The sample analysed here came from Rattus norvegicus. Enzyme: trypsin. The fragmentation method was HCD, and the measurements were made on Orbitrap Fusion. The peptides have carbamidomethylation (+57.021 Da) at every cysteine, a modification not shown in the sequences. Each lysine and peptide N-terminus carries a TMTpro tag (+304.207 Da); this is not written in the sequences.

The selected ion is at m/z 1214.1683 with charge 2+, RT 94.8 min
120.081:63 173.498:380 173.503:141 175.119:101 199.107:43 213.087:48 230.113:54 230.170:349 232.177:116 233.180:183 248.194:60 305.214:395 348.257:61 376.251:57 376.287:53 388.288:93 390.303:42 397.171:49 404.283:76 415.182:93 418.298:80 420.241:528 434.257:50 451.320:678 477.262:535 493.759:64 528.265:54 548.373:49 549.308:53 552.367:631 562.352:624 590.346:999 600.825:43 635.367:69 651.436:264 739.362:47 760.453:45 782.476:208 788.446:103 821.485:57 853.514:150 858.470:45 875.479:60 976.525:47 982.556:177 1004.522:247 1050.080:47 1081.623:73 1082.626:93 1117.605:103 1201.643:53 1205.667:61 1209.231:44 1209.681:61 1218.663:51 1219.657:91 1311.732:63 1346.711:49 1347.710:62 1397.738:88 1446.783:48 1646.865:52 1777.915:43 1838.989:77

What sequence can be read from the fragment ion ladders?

The precursor's neutral mass is 2426.322 Da, given m/z 1214.1683 and charge 2+.

y fragments, read from the C-terminus, starting with one water and one proton (19.018):
y1 451.320: +432.302 = K(+304.21)
y2 552.367: +101.047 = T
y3 651.436: +99.069 = V
y4 782.476: +131.040 = M
y5 853.514: +71.038 = A
y6 982.556: +129.042 = E
y7 1081.623: +99.067 = V
y8 1209.681: +128.058 = Q
The last y ion falls 1217.65 short of MH+, which corresponds to an unresolved gap

The b ladder begins at 1.007 (a proton) and is read from the N-terminus:
b1 420.241: +419.234 = D with the terminal +304.21
b2 477.262: +57.021 = G
b3 590.346: +113.084 = L/I
b5 788.446: +198.100 = a gap (could be P + T, in either order)
b6 875.479: +87.033 = S
b7 1004.522: +129.043 = E
b8 1117.605: +113.083 = L/I
b9 1218.663: +101.058 = T
b10 1346.711: +128.048 = Q

That gives DGL(198.100 Da)SELTQVEAMVTK; these steps do not settle the rest. L is written for L/I.

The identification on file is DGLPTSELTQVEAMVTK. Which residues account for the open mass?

198.100 Da is PT, whose residues add up to 198.100.
Whole peptide: calculated 2426.322 Da, measured 2426.322.

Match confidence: confident, 99%
Fragment assignments: 451.320 y1+ +K | 552.367 y2+ +T | 651.436 y3+ +V | 782.476 y4+ +M | 853.514 y5+ +A | 982.556 y6+ +E | 1081.623 y7+ +V | 1209.681 y8+ +Q | 420.241 b1+ +D | 477.262 b2+ +G | 590.346 b3+ +L | 788.446 b5+ +PT | 875.479 b6+ +S | 1004.522 b7+ +E | 1117.605 b8+ +L | 1218.663 b9+ +T | 1346.711 b10+ +Q | 562.352 a3+ | 760.453 a5+ | 976.525 a7+ | 199.107 int(PT) | 230.113 int(TQ) | 415.182 int(PTSE) | 528.265 int(PTSEL) | 305.214 tag ion | 1082.626 y7+ iso1 | 1347.710 b10+ iso1